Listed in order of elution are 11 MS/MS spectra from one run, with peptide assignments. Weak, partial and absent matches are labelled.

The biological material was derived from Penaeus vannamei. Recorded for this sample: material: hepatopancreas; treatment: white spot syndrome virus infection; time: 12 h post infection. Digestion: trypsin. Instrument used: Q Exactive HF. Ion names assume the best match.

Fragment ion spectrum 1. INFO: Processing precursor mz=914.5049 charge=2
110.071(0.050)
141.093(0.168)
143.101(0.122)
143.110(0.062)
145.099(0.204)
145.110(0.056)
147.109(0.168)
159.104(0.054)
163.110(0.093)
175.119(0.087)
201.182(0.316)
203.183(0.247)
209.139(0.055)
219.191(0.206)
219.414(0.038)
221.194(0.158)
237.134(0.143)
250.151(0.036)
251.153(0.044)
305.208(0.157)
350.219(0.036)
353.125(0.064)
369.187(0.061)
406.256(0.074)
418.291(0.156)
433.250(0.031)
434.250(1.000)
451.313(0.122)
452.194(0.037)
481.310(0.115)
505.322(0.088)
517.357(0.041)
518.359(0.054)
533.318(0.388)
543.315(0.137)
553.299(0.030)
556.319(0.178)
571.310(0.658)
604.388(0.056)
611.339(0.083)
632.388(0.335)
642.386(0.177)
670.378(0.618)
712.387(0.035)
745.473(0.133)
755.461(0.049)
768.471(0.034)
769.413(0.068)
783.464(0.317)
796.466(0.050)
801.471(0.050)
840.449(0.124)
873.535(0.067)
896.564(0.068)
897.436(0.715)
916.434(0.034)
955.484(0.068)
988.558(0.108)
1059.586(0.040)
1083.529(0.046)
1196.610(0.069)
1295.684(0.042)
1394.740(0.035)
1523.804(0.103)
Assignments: 305.208: tag ion | 406.256: a1 | 434.250: b1 | 451.313: y1 | 505.322: a2 | 533.318: b2 | 604.388: a3 | 611.339: y2 | 632.388: b3 | 712.387: y3 | 745.473: b4 | 769.413: y4 | 840.449: y5 | 873.535: b5 | 955.484: y6 | 988.558: b6 | 1059.586: b7 | 1083.529: y7 | 1196.610: y8 | 1295.684: y9 | 1394.740: y10
Candidates: {"[+304.2054]-EVVLQDAGTC[+57.0215]K[+304.2054]": "likely"}

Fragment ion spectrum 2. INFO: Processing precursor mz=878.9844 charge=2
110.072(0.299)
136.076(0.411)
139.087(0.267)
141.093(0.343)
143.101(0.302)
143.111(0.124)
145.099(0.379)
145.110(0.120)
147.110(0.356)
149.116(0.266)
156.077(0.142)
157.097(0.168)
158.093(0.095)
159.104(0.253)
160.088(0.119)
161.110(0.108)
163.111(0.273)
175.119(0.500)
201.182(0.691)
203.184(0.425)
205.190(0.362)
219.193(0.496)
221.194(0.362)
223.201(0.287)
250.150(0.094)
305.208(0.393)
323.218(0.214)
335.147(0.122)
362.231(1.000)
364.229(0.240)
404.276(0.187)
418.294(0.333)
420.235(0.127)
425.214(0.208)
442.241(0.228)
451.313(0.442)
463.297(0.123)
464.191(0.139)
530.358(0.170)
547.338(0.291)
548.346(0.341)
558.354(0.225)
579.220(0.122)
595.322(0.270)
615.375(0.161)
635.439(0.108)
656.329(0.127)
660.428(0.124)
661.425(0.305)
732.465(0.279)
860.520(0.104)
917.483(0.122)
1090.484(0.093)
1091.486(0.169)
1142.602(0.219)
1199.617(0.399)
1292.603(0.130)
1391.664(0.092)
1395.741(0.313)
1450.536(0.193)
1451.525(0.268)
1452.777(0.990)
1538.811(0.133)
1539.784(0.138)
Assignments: 158.093: y1-NH3 | 175.119: y1 | 362.231: b1 | 425.214: y4-NH3 | 442.241: y4 | 530.358: a3 | 558.354: b3 | 615.375: b4 | 917.483: y9 | 1142.602: y11 | 1199.617: y12 | 1395.741: y14
Candidates: {"[+304.2054]-GPVGPQGTLGFP[+15.9949]GPR": "unlikely"}

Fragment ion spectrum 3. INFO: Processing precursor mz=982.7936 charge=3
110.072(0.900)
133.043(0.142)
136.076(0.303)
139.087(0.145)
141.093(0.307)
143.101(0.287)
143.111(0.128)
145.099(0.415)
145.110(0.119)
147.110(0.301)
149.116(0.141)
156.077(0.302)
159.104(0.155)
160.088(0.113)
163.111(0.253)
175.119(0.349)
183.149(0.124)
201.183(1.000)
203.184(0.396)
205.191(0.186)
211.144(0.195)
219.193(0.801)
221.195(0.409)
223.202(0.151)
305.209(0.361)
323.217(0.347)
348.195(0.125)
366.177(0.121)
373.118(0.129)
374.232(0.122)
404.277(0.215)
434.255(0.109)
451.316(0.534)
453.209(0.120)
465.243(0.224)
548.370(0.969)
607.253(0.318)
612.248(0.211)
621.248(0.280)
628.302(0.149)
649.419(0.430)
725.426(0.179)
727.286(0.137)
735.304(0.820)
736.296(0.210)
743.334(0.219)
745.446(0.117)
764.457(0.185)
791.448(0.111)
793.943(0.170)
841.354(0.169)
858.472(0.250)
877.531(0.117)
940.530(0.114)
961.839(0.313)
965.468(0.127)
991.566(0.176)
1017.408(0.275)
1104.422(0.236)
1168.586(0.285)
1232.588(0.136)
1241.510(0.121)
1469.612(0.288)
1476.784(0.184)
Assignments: 110.072: H immonium | 133.043: C(cam) immonium | 136.076: Y immonium | 366.177: internal-HLD | 373.118: internal-PDC[+57.0215] | 451.316: y1 | 453.209: internal-N[+0.9840]SHL | 465.243: b1 | 548.370: y2 | 612.248: b7-H2O++ | 621.248: b7++ | 628.302: b2 | 649.419: y3 | 735.304: b9++ | 764.457: y4 | 841.354: b11++ | 877.531: y5 | 991.566: y6 | 1017.408: b5 | 1104.422: b6 | 1241.510: b7 | 1469.612: b9 | 1476.784: y10
Candidates: {"[+304.2054]-C[+57.0215]YNC[+57.0215]N[+0.9840]SHLDPDC[+57.0215]LNLDTPK[+304.2054] selected as M+1": "probable"}
Monoisotopic mass: 2944.3615 Da | Explained intensity: 41%

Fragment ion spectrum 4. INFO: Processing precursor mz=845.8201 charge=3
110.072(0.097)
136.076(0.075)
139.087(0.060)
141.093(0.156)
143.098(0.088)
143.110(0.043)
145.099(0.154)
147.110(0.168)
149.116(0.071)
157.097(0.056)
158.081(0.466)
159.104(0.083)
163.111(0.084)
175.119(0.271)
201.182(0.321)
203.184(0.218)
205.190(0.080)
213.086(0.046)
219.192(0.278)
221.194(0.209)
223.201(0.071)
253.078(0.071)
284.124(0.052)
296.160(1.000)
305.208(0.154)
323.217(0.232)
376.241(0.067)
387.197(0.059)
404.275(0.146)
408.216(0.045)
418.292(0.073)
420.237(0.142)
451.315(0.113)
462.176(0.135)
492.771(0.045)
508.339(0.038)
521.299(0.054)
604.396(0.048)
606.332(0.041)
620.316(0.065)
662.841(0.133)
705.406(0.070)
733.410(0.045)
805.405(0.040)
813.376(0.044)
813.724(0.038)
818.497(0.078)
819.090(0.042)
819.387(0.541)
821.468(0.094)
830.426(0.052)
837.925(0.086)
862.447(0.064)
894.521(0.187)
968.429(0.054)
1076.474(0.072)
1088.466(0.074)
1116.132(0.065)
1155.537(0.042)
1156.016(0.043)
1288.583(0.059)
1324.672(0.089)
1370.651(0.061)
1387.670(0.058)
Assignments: 420.237: b1 | 451.315: y1 | 508.339: y2 | 620.316: b3 | 705.406: a4 | 733.410: b4 | 821.468: b9++ | 862.447: b5 | 894.521: y6
Candidates: {"[+304.2054]-DAELEFSIK[+304.2054]PSTTGK[+304.2054]": "likely"}

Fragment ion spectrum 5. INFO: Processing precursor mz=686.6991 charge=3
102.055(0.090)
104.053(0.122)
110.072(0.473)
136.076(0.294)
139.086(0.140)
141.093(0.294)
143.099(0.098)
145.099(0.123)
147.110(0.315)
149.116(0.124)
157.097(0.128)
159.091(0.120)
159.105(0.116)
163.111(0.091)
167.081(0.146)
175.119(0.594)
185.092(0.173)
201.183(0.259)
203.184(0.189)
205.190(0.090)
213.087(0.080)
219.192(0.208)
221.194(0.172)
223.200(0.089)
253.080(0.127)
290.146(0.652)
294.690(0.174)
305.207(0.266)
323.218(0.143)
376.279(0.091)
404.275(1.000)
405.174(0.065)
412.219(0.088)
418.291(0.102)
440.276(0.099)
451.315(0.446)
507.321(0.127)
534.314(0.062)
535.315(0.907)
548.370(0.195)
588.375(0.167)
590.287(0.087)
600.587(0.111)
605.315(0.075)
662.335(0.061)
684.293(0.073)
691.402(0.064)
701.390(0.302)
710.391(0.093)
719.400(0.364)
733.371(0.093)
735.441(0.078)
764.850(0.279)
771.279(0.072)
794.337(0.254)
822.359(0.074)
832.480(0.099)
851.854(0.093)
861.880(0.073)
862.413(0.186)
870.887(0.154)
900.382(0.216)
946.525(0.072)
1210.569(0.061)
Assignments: 102.055: E immonium | 110.072: H immonium | 294.690: y2++ | 451.315: y1 | 588.375: y2 | 605.315: b3 | 662.335: b4 | 733.371: b5 | 735.441: y3 | 862.413: b6
Candidates: {"[+304.2054]-ANDGAEFGGSLFHK[+304.2054]": "probable"}
Monoisotopic mass: 2057.0792 Da | Mass error: -1.8 ppm | Explained intensity: 15% | Peptide ends: one end was not made by the enzyme

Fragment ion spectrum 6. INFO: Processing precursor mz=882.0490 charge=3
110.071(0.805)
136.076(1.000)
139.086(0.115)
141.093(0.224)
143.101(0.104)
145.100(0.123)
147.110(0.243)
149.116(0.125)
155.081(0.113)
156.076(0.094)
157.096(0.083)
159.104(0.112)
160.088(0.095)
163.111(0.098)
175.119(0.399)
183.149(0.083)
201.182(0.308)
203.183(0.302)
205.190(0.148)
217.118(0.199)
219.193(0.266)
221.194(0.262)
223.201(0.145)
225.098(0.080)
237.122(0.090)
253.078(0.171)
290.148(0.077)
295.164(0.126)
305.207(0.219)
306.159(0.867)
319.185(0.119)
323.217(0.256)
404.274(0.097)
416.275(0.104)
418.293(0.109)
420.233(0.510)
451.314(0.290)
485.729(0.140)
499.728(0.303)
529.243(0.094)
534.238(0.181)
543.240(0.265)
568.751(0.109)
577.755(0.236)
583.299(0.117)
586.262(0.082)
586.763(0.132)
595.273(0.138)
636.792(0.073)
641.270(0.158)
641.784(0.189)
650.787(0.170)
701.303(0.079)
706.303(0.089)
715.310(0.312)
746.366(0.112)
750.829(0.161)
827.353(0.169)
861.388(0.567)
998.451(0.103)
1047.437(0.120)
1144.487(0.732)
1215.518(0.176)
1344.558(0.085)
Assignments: nothing assigned
Candidates: not identified

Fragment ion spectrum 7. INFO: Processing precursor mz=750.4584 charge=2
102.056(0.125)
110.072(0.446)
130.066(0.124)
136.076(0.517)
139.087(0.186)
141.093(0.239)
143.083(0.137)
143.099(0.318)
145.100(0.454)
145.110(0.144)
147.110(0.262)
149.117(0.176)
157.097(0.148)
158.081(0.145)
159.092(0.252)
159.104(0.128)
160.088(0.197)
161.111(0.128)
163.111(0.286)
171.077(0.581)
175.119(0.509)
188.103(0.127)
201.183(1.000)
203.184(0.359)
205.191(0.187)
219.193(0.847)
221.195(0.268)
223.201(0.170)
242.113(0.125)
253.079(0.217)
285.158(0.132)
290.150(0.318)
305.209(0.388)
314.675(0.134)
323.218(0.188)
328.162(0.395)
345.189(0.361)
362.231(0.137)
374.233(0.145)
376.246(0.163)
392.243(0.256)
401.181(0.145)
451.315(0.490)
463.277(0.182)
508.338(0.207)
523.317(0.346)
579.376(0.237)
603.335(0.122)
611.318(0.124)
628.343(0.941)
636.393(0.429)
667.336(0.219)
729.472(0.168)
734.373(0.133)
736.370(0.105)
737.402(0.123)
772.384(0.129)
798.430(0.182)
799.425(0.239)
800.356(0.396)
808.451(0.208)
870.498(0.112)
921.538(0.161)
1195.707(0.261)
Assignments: 305.209: tag ion | 392.243: b1 | 451.315: y1 | 508.338: y2 | 579.376: y3 | 808.451: b5 | 921.538: b6
Candidates: {"[+304.2054]-SMLTAIAGK[+304.2054]": "probable"}
Monoisotopic mass: 1498.9003 Da | Mass error: +1.3 ppm | Explained intensity: 11% | Peptide ends: one end was not made by the enzyme

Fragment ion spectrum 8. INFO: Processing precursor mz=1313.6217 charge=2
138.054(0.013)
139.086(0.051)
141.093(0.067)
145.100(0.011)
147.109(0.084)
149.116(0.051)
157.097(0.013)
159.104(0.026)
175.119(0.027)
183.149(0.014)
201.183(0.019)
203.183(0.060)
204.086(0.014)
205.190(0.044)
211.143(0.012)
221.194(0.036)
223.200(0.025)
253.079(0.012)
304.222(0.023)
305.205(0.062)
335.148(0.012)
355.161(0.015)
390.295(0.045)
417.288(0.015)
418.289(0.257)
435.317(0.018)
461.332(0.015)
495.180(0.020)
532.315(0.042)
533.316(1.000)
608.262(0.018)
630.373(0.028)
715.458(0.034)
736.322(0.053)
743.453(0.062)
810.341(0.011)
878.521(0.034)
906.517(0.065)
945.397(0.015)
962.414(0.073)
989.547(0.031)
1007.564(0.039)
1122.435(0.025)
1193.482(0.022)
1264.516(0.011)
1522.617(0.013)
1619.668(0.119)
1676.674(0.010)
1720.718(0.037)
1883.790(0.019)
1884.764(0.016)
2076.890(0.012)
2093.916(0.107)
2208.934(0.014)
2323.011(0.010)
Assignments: 175.119: y1 | 183.149: internal-PL-CO | 211.143: internal-PL | 335.148: y2 | 355.161: internal-PEQ | 390.295: a1 | 418.289: b1 | 495.180: y3 | 533.316: b2 | 608.262: y4 | 630.373: b3 | 715.458: a4 | 736.322: y5 | 743.453: b4 | 810.341: y14++ | 878.521: a5 | 906.517: b5 | 945.397: y7-NH3 | 962.414: y7 | 989.547: b6-H2O | 1007.564: b6 | 1122.435: y8 | 1193.482: y9 | 1264.516: y10 | 1522.617: y13 | 1619.668: y14 | 1720.718: y15 | 1883.790: y16 | 2076.890: y18-NH3 | 2093.916: y18 | 2208.934: y19
Candidates: {"[+304.2054]-LDPLYTPGSNAAC[+57.0215]PEQLC[+57.0215]C[+57.0215]R": "confident"}
Monoisotopic mass: 2625.2292 Da | Mass error: -0.1 ppm | Explained intensity: 75% | Peptide ends: one end was not made by the enzyme

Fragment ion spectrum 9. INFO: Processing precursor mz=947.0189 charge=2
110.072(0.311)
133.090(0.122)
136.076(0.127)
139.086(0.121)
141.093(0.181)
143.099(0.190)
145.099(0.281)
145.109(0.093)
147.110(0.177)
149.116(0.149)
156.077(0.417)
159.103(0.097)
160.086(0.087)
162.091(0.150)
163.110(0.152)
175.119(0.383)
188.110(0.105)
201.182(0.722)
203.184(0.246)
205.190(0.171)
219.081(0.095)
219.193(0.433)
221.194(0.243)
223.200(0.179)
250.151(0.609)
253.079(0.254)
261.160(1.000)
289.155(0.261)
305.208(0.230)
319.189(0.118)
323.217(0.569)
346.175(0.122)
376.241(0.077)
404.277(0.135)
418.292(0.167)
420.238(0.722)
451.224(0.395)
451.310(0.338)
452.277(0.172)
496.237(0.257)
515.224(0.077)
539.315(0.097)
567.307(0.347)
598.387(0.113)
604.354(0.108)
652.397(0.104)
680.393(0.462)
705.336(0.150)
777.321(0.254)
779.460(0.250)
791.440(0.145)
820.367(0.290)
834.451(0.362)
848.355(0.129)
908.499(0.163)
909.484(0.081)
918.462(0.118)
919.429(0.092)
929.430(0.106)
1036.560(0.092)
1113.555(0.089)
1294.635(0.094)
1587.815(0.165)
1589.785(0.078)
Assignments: 420.238: b1 | 451.310: y1 | 539.315: a2 | 567.307: b2 | 598.387: y2 | 652.397: a3 | 680.393: b3 | 779.460: b4 | 908.499: b5 | 1036.560: b6 | 1113.555: y6 | 1294.635: b8
Candidates: {"[+304.2054]-DFLVEQEEFK[+304.2054] selected as M+1": "confident"}
Monoisotopic mass: 1891.0189 Da | Explained intensity: 20%

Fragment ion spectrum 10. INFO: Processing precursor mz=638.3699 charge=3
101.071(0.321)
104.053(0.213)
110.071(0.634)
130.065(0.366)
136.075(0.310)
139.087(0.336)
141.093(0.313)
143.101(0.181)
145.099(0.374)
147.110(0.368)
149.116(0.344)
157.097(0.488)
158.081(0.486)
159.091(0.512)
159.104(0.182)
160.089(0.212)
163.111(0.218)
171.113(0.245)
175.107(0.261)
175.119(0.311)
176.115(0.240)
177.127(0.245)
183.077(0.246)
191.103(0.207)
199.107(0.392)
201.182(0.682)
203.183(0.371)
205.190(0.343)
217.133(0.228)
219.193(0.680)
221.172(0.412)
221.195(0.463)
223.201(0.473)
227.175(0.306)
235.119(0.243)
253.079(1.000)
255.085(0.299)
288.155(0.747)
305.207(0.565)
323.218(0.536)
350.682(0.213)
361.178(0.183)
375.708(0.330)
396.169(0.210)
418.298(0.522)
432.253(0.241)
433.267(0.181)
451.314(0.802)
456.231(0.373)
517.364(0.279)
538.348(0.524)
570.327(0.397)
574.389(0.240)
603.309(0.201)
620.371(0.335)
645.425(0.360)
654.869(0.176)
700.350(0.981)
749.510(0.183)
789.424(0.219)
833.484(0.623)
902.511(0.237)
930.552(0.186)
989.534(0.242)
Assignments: 104.053: M immonium | 418.298: b1 | 451.314: y1 | 538.348: y2 | 574.389: b3 | 645.425: b4 | 833.484: b6
Candidates: {"[+304.2054]-IGVAMGIAGSDVSK[+304.2054]": "likely"}

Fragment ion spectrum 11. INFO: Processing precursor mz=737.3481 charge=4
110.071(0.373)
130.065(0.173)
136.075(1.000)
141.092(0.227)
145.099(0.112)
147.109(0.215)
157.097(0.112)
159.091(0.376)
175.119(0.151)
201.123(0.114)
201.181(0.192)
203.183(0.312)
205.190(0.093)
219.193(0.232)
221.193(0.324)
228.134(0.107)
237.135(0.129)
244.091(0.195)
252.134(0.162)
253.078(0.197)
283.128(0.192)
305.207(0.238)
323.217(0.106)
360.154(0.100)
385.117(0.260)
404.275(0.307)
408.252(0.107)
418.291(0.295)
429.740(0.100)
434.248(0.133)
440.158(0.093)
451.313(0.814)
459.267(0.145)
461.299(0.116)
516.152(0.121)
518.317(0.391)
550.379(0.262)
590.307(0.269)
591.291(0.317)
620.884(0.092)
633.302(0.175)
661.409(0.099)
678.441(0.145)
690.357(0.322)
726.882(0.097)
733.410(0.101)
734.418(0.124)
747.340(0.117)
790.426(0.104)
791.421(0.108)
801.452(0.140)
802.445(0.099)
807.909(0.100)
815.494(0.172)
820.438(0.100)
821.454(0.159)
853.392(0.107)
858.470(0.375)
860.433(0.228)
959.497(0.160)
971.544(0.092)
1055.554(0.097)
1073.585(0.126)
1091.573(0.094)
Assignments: 110.071: H immonium | 136.075: Y immonium | 175.119: y1 | 237.135: b2 | 360.154: internal-PFD | 459.267: y4 | 590.307: y5 | 591.291: b6 | 690.357: b7 | 790.426: y7
Candidates: {"HVGPEAVYPFDFAHTEETESIMQVGR": "probable"}
Monoisotopic mass: 2945.3654 Da | Mass error: -0.7 ppm | Explained intensity: 23%